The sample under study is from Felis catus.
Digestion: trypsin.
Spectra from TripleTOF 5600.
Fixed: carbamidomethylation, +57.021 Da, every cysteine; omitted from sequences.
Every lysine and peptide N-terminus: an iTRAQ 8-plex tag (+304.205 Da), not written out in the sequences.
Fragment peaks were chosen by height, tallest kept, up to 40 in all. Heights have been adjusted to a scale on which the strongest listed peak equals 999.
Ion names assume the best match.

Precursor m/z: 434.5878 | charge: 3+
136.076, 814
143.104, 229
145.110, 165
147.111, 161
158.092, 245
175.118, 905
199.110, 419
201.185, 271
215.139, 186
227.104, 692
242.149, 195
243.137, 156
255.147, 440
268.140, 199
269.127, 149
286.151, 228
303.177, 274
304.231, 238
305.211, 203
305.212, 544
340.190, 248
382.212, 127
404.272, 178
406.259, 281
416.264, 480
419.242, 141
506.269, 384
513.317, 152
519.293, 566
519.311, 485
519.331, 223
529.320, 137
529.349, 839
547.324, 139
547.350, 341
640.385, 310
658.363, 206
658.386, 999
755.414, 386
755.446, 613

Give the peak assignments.
175.118  y1 +R
303.177  y2 +Q
416.264  y3 +L
529.349  y4 +L
658.386  y5 +E
755.446  y6 +P
547.350  b2 +EL
158.092  y1-NH3
286.151  y2-NH3
640.385  y5-H2O
529.320  b2-H2O
755.414  b4-H2O
406.259  a1
199.110  internal-PE-CO
215.139  internal-EL-CO
227.104  internal-PE
243.137  internal-EL
340.190  internal-LPE
305.212  whole tag

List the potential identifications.
1. ELPELLQR, probability 0.99